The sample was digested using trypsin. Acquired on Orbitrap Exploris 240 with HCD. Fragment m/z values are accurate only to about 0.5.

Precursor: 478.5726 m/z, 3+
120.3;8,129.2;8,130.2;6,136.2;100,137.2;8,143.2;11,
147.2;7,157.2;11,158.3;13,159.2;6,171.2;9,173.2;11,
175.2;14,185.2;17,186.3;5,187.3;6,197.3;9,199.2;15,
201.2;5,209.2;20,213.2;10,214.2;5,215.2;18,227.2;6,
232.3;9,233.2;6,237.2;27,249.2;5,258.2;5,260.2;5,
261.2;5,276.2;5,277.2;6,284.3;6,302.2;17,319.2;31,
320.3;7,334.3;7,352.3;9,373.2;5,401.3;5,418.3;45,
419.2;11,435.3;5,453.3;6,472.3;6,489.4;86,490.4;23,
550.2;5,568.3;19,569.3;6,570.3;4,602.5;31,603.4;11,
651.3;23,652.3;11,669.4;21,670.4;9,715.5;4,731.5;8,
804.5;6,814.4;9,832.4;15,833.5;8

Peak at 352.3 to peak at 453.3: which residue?
The separation is 101.0, consistent with threonine (T) at residue mass 101.0.

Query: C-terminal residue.
R = arginine.

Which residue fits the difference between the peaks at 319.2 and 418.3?
Between the peaks lies a gap of 99.1, matching valine (V), for which the residue mass is 99.1.

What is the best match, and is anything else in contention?
HVDTDTYLAVSGR [secure, 99%]

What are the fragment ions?
mz,ion
175.2,y1 +R
232.3,y2 +G
319.2,y3 +S
418.3,y4 +V
489.4,y5 +A
602.5,y6 +L
237.2,b2 +HV
352.3,b3 +D
453.3,b4 +T
227.2,b4^2+
568.3,b5 +D
669.4,b6 +T
832.4,b7 +Y
157.2,y1-H2O
401.3,y4-NH3
472.3,y5-NH3
334.3,b3-H2O
435.3,b4-H2O
651.3,b6-H2O
814.4,b7-H2O
209.2,a2
136.2,Y immonium
419.2,y4 iso1
490.4,y5 iso1
569.3,b5 iso1
603.4,y6 iso1
652.3,b6-H2O iso1
670.4,b6 iso1
833.5,b7 iso1

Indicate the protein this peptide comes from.
Stromal cell-derived factor 2-like protein 1 (LOC551844, A0A7M7R9S8), residues 161 to 173.